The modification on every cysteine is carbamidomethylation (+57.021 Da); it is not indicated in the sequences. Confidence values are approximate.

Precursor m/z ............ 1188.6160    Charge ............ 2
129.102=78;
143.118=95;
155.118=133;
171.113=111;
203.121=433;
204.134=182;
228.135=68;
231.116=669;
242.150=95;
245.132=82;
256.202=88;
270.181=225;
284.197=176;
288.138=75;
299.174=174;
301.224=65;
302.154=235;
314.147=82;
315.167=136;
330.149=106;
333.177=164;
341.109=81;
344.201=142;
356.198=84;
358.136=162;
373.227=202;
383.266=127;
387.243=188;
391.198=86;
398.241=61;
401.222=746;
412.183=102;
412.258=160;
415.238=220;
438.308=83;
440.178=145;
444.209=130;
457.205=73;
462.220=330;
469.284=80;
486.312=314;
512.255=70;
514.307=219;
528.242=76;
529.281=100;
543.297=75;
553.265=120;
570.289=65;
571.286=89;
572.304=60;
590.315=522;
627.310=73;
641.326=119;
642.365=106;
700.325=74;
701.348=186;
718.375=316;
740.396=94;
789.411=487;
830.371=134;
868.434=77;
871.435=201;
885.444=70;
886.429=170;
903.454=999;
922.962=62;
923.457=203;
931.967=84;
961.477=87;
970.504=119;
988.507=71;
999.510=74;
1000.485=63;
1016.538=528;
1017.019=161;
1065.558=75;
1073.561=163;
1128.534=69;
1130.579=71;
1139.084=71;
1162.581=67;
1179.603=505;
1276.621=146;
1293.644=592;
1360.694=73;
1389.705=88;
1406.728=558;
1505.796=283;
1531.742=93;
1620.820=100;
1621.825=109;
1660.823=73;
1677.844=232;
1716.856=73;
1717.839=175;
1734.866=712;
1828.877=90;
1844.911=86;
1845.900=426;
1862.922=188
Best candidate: VMLGIQGGDVLNYINAQKEEGK (near certain, 99%)
PTMs: none; Molecular formula: C103H170N28O34S; Calculated mass: 2375.2155 Da; Explained intensity: 81%; Cleavages seen: 20 of 21; Residues whose order the peaks leave open: G21-K22
Ions assigned: 204.134 y2 | 333.177 y3 | 462.220 y4 | 590.315 y5 | 718.375 y6 | 789.411 y7 | 903.454 y8 | 1016.538 y9 | 1179.603 y10 | 1293.644 y11 | 1406.728 y12 | 1505.796 y13 | 1620.820 y14 | 1677.844 y15 | 1734.866 y16 | 1862.922 y17 | 931.967 y17++ | 988.507 y18++ | 1017.019 y19++ | 1073.561 y20++ | 1139.084 y21++ | 231.116 b2 | 344.201 b3 | 401.222 b4 | 514.307 b5 | 642.365 b6 | 871.435 b9 | 970.504 b10 | 1360.694 b13 | 129.102 y1-H2O | 315.167 y3-H2O | 444.209 y4-H2O | 572.304 y5-H2O | 701.348 y6-NH3 | 885.444 y8-H2O | 886.429 y8-NH3 | 999.510 y9-NH3 | 1162.581 y10-NH3 | 1276.621 y11-NH3 | 1389.705 y12-NH3 | 1660.823 y15-NH3 | 1716.856 y16-H2O | 1717.839 y16-NH3 | 1844.911 y17-H2O | 1845.900 y17-NH3 | 922.962 y17-H2O++ | 923.457 y17-NH3++ | 1130.579 y21-NH3++ | 203.121 a2 | 373.227 a4 | 486.312 a5 | 143.118 internal-LG-CO | 171.113 internal-LG | 228.135 internal-LN | 242.150 internal-IQ | 245.132 internal-ML | 284.197 internal-LGI | 299.174 internal-GIQ | 302.154 internal-MLG | 314.147 internal-NAQ | 358.136 internal-QGGD | 391.198 internal-LNY | 412.258 internal-LGIQ | 415.238 internal-MLGI | 1621.825 y14 iso1

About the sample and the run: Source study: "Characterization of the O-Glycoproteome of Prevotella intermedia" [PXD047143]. Sample species: Prevotella intermedia ATCC 25611 = DSM 20706. Protease: trypsin. The instrument was Orbitrap Fusion Lumos.